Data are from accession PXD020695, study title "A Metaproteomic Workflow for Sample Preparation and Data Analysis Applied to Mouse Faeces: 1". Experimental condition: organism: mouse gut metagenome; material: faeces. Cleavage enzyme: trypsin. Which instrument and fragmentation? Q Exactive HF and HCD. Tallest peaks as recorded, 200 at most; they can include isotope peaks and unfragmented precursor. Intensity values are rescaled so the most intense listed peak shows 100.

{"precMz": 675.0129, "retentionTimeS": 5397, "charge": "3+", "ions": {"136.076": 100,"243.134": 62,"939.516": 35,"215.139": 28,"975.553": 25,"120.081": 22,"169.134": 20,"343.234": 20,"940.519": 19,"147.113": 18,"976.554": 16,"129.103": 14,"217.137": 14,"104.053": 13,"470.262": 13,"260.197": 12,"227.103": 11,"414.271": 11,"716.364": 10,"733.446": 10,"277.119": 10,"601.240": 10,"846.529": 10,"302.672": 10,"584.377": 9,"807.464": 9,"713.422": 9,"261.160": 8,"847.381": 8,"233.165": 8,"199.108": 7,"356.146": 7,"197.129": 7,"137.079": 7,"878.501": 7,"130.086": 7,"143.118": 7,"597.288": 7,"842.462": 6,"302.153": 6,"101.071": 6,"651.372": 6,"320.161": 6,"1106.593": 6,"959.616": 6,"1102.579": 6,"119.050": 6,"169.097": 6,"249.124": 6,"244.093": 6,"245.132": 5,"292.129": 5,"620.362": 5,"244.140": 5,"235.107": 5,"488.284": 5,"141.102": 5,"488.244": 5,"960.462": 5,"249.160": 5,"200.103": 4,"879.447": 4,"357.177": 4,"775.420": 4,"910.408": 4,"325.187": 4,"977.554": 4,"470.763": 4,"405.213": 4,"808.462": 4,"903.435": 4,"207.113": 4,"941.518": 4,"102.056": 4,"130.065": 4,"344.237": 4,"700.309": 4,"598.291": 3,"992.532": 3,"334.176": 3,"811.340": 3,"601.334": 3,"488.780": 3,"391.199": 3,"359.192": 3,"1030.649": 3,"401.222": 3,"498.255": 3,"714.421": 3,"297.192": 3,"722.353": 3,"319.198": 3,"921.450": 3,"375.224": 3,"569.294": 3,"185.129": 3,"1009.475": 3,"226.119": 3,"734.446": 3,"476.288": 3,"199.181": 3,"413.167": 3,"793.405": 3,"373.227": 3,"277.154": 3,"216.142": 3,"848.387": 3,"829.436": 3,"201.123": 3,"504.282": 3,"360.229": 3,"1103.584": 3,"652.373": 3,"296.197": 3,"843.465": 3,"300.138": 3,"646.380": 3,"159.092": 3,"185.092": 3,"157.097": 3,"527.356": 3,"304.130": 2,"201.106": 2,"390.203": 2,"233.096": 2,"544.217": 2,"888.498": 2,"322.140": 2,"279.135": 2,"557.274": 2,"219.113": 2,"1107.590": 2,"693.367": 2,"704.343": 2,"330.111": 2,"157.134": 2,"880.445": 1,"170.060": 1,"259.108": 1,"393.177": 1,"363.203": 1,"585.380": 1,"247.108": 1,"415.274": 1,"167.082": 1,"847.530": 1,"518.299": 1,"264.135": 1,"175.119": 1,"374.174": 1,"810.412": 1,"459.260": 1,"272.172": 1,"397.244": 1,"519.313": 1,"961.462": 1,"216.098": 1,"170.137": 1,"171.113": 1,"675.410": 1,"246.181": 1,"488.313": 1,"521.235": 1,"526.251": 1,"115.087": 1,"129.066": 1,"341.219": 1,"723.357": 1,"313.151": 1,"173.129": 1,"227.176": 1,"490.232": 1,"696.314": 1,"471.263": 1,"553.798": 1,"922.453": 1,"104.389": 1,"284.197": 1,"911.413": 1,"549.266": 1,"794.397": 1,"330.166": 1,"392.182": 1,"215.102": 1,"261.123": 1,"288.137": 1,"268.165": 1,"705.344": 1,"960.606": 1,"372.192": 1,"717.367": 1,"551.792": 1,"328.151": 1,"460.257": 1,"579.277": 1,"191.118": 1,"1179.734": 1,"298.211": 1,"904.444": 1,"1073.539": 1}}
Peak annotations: 147.113 y1 +K, 246.181 y2 +V, 343.234 y3 +P, 414.271 y4 +A, 527.356 y5 +I, 584.377 y6 +G, 713.422 y7 +E, 842.462 y8 +E, 939.516 y9 +P, 470.262 y9 2+, 1102.579 y10 +Y, 551.792 y10 2+, 245.132 b2 +LM, 302.153 b3 +G, 401.222 b4 +V, 722.353 b7 +SSF, 921.450 b9 +AQ, 129.103 y1-H2O, 130.086 y1-NH3, 397.244 y4-NH3, 716.364 y13-NH3 2+, 557.274 b6-H2O, 704.343 b7-H2O, 903.435 b9-H2O, 217.137 a2, 373.227 a4, 268.165 int. APV, 288.137 int. MGV, 304.130 int. SSF-H2O, 322.140 int. SSF, 356.146 int. PEE, 393.177 int. SSFA, 413.167 int. PEEG, 526.251 int. PEEGI, 597.288 int. PEEGIA, 101.071 imm(Q), 102.056 imm(E), 104.053 imm(M), 120.081 imm(F), 136.076 imm(Y), 137.079 imm(Y) isotope, 344.237 y3 isotope, 415.274 y4 isotope, 470.763 y9 2+ isotope, 471.263 y9 2+ 2nd isotope, 585.380 y6 isotope, 598.291 int. PEEGIA isotope, 705.344 b7-H2O isotope, 714.421 y7 isotope, 723.357 b7 isotope, 843.465 y8 isotope, 904.444 b9-H2O isotope, 922.453 b9 isotope, 940.519 y9 isotope, 941.518 y9 2nd isotope, 1103.584 y10 isotope
Best candidate: LMGVSSFAQYPEEGIAPVK - high, 99%
PTMs: none
Monoisotopic mass: 2022.0132 Da
Intensity explained: 42%
Backbone bonds with an ion: 14 of 18
Observed mass: 2022.017 Da
Order taken from the database: L1-M2, S5-F7, A8-Q9
Probably co-isolated: LEMPAGVYIDIK (2+), giving 243.134 b2, 260.197 y2, 374.174 b3, 375.224 y3, 651.372 y5, 807.464 y7, 878.501 y8, 975.553 y9, 1106.593 y10